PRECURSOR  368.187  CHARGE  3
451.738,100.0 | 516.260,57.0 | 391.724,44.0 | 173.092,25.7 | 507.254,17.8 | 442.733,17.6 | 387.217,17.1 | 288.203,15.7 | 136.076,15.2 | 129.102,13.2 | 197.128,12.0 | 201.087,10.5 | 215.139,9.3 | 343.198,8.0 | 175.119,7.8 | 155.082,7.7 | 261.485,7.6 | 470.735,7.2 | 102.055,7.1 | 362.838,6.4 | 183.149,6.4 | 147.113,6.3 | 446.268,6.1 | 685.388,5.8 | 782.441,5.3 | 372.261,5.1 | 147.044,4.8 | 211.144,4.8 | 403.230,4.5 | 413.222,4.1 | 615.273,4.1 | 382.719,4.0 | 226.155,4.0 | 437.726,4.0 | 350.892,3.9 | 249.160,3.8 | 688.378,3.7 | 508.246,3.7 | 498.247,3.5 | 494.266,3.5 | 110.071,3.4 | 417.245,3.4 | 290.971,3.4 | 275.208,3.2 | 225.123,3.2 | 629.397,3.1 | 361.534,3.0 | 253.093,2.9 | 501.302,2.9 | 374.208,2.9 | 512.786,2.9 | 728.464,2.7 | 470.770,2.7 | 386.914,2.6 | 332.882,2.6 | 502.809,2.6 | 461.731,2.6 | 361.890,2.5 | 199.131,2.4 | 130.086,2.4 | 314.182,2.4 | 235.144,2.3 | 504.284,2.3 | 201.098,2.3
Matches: {"AEERAEELR": "99%"}
PTMs: none | Calculated monoisotopic mass: 1101.5415 Da | Explained intensity: 50% | Measured neutral mass: 1101.539 Da | Stretches of unproven order: R4-E6
Explained peaks:
y1 175.119
y2 288.203
y3 417.245
y6++ 387.217
y7++ 451.738
y8++ 516.260
b2 201.087
y7-H2O++ 442.733
y8-H2O++ 507.254
a2 173.092
imm(E) 102.055

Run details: Recorded for this sample: run type: standard. The fragmentation method was HCD. Material: synthetic peptides.